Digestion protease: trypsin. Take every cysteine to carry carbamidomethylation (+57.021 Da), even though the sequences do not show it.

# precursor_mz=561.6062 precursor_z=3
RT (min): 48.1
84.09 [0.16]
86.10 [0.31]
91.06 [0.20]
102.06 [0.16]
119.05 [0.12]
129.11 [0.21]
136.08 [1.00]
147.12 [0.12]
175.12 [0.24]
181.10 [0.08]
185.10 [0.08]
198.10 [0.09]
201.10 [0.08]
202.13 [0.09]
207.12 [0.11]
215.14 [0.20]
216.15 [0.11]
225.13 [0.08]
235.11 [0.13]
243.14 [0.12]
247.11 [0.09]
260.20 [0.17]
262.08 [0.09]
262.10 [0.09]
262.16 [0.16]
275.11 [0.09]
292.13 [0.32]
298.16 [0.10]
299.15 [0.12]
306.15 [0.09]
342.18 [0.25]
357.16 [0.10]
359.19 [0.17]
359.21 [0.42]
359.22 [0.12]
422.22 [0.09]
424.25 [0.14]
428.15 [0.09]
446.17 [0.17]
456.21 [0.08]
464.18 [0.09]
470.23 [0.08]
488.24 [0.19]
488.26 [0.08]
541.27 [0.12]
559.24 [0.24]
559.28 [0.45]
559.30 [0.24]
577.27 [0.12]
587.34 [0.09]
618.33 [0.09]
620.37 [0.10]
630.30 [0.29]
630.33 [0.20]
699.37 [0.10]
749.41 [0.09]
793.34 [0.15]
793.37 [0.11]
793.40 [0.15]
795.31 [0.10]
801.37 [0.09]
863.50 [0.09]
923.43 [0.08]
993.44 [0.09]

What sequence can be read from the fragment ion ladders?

The precursor at m/z 561.6062 with charge 3+ has a neutral mass of 1681.797 Da.

y series, reading in from the C-terminus, initial value water plus a proton (19.018):
y1 175.12: +156.10 = R
y2 262.16: +87.04 = S
y3 359.21: +97.05 = P
y4 488.24: +129.03 = E
y5 559.28: +71.04 = A
y6 630.33: +71.05 = A
y7 793.37: +163.04 = Y
y9 993.44: +200.07 = possibly A + E (order not shown)
From the last y ion to the intact peptide (MH+): 689.36 = a gap that this step does not resolve

b ions read from the N-terminal end; the starting point is a proton (1.007):
b2 262.08: +261.07 = possibly C(+57.02) + T, or M(+15.99) + N (order not shown)
b4 464.18: +202.10 = maybe T + T
b5 577.27: +113.09 = L/I

Given the precursor mass, the b ion at 577.27 and the y ion at 993.44 break bonds that are 113.10 apart: L/I

Together the steps give [261.07][202.10]LL[200.07]YAAEPSR, with each open stretch written as its mass. Mass does not tell L from I, so L stands for either.

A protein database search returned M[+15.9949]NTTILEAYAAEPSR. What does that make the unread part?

The gap of 261.07 is M[+15.9949]N, calculated 261.078.
The gap of 202.10 is TT, calculated 202.095.
The gap of 200.07 is EA, calculated 200.080.
Peptide mass: 1681.798 Da (calculated).

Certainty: 0.99
Marked peaks:
136.08: imm Y
559.28: y5+
359.21: y3+
342.18: y3-NH3+
559.24: b5-H2O+
175.12: y1+
630.33: y6+
488.24: y4+
446.17: b4-H2O+
262.16: y2+
541.27: y5-H2O+
577.27: b5+
793.37: y7+
262.08: b2+
306.15: int AYA
464.18: b4+
801.37: b7-H2O+
993.44: y9+
470.23: y4-H2O+